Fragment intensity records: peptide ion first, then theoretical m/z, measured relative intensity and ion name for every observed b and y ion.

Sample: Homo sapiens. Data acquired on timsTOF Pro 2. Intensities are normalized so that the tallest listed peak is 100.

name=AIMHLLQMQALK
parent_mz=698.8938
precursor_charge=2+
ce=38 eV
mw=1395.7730
mass=260.197;height=15[y2] mass=316.169;height=16[b3] mass=331.234;height=70[y3] mass=453.228;height=100[b4] mass=459.293;height=42[y4]
mass=566.312;height=49[b5] mass=590.333;height=18[y5] mass=679.396;height=31[b6] mass=718.392;height=15[y6] mass=807.455;height=8[b7]
mass=831.476;height=44[y7] mass=944.560;height=23[y8] mass=1066.554;height=36[b9] mass=1081.619;height=7[y9] mass=1137.591;height=9[b10]
mass=1212.659;height=23[y10]

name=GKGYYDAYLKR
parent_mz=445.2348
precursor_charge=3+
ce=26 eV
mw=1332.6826
mass=208.653;height=100[y3++] mass=303.214;height=40[y2] mass=325.703;height=34[y5++] mass=383.216;height=33[y6++] mass=406.208;height=48[b4]
mass=416.298;height=71[y3] mass=464.748;height=60[y7++] mass=546.280;height=39[y8++] mass=579.361;height=95[y4] mass=650.398;height=61[y5]
mass=684.299;height=15[b6] mass=755.336;height=37[b7] mass=765.425;height=19[y6] mass=928.489;height=58[y7]

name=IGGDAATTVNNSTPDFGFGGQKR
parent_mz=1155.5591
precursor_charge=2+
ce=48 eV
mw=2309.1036
mass=485.235;height=50[b6] mass=545.315;height=45[y5] mass=749.405;height=45[y7] mass=1011.501;height=45[y9] mass=1108.553;height=50[y10]
mass=1209.601;height=45[y11] mass=1410.676;height=91[y13] mass=1414.645;height=45[b15] mass=1524.719;height=45[y14] mass=1623.787;height=100[y15]

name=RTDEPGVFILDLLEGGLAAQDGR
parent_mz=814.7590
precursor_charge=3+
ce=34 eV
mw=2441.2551
mass=232.140;height=84[y2] mass=347.167;height=12[y3] mass=378.188;height=96[b7++] mass=451.722;height=71[b8++] mass=475.226;height=45[y4]
mass=487.239;height=38[y10++] mass=502.226;height=47[b4] mass=543.781;height=53[y11++] mass=546.263;height=10[y5] mass=564.806;height=35[b10++]
mass=600.323;height=75[y12++] mass=617.300;height=39[y6] mass=622.320;height=57[b11++] mass=678.862;height=100[b12++] mass=730.384;height=32[y7]
mass=755.368;height=12[b7] mass=787.406;height=30[y8] mass=844.427;height=71[y9] mass=844.454;height=35[y16++] mass=856.946;height=35[b16++]
mass=902.437;height=12[b8] mass=973.470;height=25[y10] mass=1015.521;height=80[b9] mass=1086.554;height=11[y11] mass=1128.605;height=11[b10]
mass=1243.632;height=44[b11] mass=1356.716;height=22[b12] mass=1427.749;height=58[y14]

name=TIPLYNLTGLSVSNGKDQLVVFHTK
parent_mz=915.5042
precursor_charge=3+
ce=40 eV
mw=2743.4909
mass=631.356;height=34[y5] mass=636.359;height=100[y11++] mass=965.523;height=72[y18++] mass=1022.065;height=45[y19++] mass=1079.087;height=38[y20++]
mass=1265.687;height=43[y23++]

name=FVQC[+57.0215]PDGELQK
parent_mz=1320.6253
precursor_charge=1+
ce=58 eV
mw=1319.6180
mass=388.255;height=39[y3] mass=574.320;height=100[y5] mass=786.399;height=19[y7] mass=946.430;height=17[y8] mass=1174.520;height=41[b10]

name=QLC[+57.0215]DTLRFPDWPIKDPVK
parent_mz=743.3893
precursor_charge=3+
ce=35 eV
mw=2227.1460
mass=343.234;height=93[y3] mass=458.261;height=13[y4] mass=491.790;height=73[y8++] mass=586.356;height=35[y5] mass=796.493;height=100[y7]
mass=856.480;height=27[y14++] mass=913.994;height=35[y15++] mass=982.572;height=16[y8] mass=994.009;height=45[y16++] mass=1341.720;height=13[y11]